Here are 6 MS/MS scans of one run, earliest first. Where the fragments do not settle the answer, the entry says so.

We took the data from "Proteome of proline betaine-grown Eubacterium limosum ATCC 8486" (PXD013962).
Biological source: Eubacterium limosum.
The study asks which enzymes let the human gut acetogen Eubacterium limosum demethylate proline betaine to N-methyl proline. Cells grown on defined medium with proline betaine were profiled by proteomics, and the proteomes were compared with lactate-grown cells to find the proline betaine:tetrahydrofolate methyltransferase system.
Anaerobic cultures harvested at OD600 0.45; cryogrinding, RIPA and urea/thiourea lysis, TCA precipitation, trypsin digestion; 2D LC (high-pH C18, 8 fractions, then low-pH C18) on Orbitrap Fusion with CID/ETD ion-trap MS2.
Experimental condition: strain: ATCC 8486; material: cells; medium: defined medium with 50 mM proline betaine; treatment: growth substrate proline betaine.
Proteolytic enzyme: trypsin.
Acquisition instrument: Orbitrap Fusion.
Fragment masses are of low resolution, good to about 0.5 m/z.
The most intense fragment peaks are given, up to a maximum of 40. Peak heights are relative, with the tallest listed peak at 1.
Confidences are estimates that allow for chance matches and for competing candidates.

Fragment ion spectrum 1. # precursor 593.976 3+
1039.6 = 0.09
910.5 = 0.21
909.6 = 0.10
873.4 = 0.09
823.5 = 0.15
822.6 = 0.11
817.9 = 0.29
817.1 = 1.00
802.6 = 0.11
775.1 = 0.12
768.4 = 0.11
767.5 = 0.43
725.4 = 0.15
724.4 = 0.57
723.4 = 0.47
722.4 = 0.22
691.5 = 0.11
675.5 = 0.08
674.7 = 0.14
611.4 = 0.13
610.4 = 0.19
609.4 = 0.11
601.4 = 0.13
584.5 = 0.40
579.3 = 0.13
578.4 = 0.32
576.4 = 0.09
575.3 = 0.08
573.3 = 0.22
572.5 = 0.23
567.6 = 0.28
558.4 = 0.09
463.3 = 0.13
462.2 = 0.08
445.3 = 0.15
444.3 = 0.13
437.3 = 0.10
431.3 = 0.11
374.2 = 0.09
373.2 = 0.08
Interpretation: MVQDVTGAASQIFNAVK via the M+1 peak
ID confidence: 90%
Observed mass: 1778.906 Da (M+1 peak)
Order not shown by the fragments: M1-V2, Q3-A9, S10-Q11, N14-A15
Fragment annotation: 817.1 -> b16++, 767.5 -> b15++, 578.4 -> y5, 601.4 -> b12++, 579.3 -> y5 isotope, 775.1 -> y15++, 802.6 -> b8 or y7-NH3, 431.3 -> y4, 691.5 -> y6, 437.3 -> b9++, 873.4 -> b9

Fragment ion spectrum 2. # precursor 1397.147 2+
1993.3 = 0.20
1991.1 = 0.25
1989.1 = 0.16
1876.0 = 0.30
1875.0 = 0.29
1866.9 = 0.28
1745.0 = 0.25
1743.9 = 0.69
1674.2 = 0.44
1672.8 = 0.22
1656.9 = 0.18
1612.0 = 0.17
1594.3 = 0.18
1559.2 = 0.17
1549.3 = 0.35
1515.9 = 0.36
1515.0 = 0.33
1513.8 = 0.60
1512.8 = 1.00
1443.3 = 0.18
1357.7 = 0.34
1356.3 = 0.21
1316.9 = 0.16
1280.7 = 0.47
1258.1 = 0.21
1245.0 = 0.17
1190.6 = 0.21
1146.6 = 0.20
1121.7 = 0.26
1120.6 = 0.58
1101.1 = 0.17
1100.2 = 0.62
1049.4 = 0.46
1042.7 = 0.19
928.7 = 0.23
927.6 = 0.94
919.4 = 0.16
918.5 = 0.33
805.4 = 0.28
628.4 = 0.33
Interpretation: DYHFIELMAC(+57.02)PGGC(+57.02)VN(+0.98)GGGQPIISAK via the M+1 peak
ID confidence: 85%
Observed mass: 2792.279 Da (M+1 peak)
Order not shown by the fragments: D1-Y2, H3-E6, P11-V15, G17-Q20, P21-K26
Fragment annotation: 1512.8 -> y16, 927.6 -> y10, 1743.9 -> y18, 1513.8 -> y16 isotope, 1120.6 -> b9, 1280.7 -> b10, 1049.4 -> b8, 628.4 -> y6, 918.5 -> b7, 1876.0 -> y19 isotope, 1875.0 -> y19, 805.4 -> b6, 1121.7 -> b9 isotope, 1745.0 -> y18 isotope, 928.7 -> y10 isotope, 1672.8 -> y17, 1258.1 -> y24++, 1042.7 -> y11, 919.4 -> b7 isotope

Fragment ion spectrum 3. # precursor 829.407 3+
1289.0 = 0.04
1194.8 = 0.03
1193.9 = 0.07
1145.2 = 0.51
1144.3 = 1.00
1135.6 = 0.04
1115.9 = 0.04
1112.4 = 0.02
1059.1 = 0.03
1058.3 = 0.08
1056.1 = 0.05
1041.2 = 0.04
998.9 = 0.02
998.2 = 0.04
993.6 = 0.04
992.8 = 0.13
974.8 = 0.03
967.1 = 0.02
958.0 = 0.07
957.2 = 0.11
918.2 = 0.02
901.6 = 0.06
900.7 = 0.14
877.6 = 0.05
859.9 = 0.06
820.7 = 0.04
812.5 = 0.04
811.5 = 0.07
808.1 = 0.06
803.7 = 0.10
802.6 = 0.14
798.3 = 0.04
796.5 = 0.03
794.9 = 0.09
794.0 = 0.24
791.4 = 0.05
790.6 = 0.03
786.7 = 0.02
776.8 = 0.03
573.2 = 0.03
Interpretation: VVGDMAIFMVQNGLDKDNIYDK via the M+1 peak
ID confidence: 75%
Next best: VVGDMAIFMVQN(+0.98)GLDKDNIYDK (10%)
The extra dalton could be deamidation or an isotope peak.
Observed mass: 2485.199 Da (M+1 peak)
Fragment annotation (first sequence): 1144.3 -> y20++, 900.7 -> y15++, 992.8 -> y17++, 957.2 -> y16++, 1058.3 -> y18++, 859.9 -> b16++, 573.2 -> b6

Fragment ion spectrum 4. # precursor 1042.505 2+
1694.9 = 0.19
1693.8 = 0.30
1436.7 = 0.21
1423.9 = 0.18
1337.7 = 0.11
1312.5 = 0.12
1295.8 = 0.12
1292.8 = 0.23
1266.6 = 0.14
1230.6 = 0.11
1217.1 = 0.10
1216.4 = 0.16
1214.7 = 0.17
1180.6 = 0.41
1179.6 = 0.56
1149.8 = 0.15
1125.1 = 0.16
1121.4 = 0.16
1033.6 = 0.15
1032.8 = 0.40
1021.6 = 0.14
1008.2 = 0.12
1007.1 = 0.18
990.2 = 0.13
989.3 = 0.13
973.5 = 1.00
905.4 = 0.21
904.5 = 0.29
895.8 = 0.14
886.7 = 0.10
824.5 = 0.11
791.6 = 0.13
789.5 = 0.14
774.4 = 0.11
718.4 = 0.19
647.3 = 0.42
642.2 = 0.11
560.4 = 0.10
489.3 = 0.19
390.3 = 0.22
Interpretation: ITGEMQMIFQDAASAVNTR via the M+1 peak
ID confidence: 99%
Observed mass: 2082.995 Da (M+1 peak)
Order not shown by the fragments: I1-Q6, F9-D11, N17-R19
Fragment annotation: 1179.6 -> y11, 647.3 -> y6, 1180.6 -> y11 isotope, 1693.8 -> b16, 904.5 -> b8 or y9, 1292.8 -> y12, 390.3 -> y3, 1436.7 -> b13, 718.4 -> y7, 489.3 -> y4, 1694.9 -> b16 isotope, 1423.9 -> y13, 789.5 -> y8, 791.6 -> b7, 1337.7 -> a12, 774.4 -> b7-NH3, 642.2 -> b6-H2O, 560.4 -> y5

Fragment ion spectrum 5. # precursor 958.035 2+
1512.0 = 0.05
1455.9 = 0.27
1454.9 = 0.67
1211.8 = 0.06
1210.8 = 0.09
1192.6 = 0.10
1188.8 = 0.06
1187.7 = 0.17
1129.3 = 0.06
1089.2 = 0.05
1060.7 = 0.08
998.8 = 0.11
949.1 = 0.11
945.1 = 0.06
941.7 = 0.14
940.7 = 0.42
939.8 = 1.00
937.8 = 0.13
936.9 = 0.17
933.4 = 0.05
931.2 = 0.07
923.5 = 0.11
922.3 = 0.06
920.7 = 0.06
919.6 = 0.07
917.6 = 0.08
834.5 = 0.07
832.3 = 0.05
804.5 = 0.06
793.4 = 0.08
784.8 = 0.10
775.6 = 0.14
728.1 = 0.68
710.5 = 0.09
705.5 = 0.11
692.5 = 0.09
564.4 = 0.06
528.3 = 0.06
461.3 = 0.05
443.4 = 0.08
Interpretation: VFTIPGIGNVLVTSLNN(+0.98)R
ID confidence: 55%
Next best: VFTIPGIGNVLVTSLN(+0.98)NR (35%)
These differ only in where the modification sits.
Observed mass: 1914.055 Da
Fragment annotation (first sequence): 728.1 -> y14++, 1454.9 -> y14, 1455.9 -> y14 isotope, 1187.7 -> y11, 775.6 -> y15-H2O++, 705.5 -> y6, 949.1 -> p-H2O++, 998.8 -> b10, 784.8 -> y15++, 710.5 -> b7-H2O, 1210.8 -> b12, 917.6 -> y8, 443.4 -> b4-H2O, 804.5 -> y7, 1188.8 -> y11 isotope, 1211.8 -> b12 isotope, 461.3 -> b4, 1512.0 -> b15

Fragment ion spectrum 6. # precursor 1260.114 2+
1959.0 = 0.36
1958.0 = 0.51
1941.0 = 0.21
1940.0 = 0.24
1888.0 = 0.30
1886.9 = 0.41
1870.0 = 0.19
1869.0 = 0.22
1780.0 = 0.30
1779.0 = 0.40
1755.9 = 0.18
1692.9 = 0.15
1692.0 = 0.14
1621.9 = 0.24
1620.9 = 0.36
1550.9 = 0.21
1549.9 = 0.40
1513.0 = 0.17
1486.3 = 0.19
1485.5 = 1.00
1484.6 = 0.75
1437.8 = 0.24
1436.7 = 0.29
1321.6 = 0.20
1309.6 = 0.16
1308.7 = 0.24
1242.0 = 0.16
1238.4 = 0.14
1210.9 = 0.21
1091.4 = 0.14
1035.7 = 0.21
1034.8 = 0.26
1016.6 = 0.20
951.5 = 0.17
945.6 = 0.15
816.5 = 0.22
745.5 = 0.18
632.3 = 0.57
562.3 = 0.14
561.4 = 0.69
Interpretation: EGYGSFVSAALQEYAEALAPSVMK via the M+1 peak
ID confidence: 99%
Observed mass: 2518.213 Da (M+1 peak)
Order not shown by the fragments: E1-V7, E13-Y14, P20-K24
Fragment annotation: 561.4 -> y5, 632.3 -> y6, 1958.0 -> b19, 1886.9 -> b18, 1549.9 -> y14, 1779.0 -> y17, 1620.9 -> y15, 1959.0 -> b19 isotope, 1780.0 -> y17 isotope, 1888.0 -> b18 isotope, 1436.7 -> y13, 1308.7 -> y12, 1621.9 -> y15 isotope, 1437.8 -> y13 isotope, 1940.0 -> b19-H2O, 816.5 -> y8, 1869.0 -> b18-H2O, 1941.0 -> b19-H2O isotope, 1550.9 -> y14 isotope, 1016.6 -> y10, 1321.6 -> b13-H2O, 1870.0 -> b18-H2O isotope, 1755.9 -> b17-H2O, 745.5 -> y7, 951.5 -> b10-H2O, 1309.6 -> y12 isotope, 1692.9 -> y16 isotope, 945.6 -> y9, 1692.0 -> y16, 562.3 -> y5 isotope